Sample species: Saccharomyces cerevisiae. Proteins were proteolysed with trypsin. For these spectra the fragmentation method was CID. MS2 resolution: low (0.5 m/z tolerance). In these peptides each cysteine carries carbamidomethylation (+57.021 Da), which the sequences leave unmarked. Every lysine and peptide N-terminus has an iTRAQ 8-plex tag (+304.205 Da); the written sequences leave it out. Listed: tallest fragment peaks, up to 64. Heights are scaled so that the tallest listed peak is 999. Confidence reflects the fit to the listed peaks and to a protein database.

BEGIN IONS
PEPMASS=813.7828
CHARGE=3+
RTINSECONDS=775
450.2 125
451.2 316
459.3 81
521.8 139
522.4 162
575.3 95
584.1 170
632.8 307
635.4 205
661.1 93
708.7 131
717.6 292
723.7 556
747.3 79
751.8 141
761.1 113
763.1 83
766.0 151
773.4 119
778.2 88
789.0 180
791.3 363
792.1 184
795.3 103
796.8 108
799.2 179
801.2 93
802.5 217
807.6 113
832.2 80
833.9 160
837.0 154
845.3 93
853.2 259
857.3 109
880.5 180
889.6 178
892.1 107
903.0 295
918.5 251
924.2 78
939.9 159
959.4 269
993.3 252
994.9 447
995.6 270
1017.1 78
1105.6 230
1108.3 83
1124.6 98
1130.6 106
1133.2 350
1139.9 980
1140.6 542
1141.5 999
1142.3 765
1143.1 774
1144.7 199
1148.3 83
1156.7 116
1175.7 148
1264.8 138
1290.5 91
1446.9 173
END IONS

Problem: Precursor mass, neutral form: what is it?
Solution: 2438.327 Da, the result of (m/z minus 1.00728) times 3.

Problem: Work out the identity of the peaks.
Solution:
y1 +K 451.2
y2 +A 522.4
y3 +L 635.4
y6 +PSV 918.5
y9 +GIS 1175.7
y10 +D 1290.5
y11^2 +R 723.7
y14^2 +ESD 889.6
y15^2 +T 939.9
b4 791.3
b6 +SD 993.3
b7^2 +R 575.3
b8^2 +D 632.8
b10^2 +GI 717.6
b11^2 +S 761.1
b13^2 +PS 853.2
b14^2 +V 903.0
b15^2 +L 959.4
b16^2 +A 994.9
y14-H2O^2 880.5
prec-H2O^3 807.6
b4 iso1 792.1

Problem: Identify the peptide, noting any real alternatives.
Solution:
  QQTESDRDGISPSVLAK 99%

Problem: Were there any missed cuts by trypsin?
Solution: The count is 1, after R7.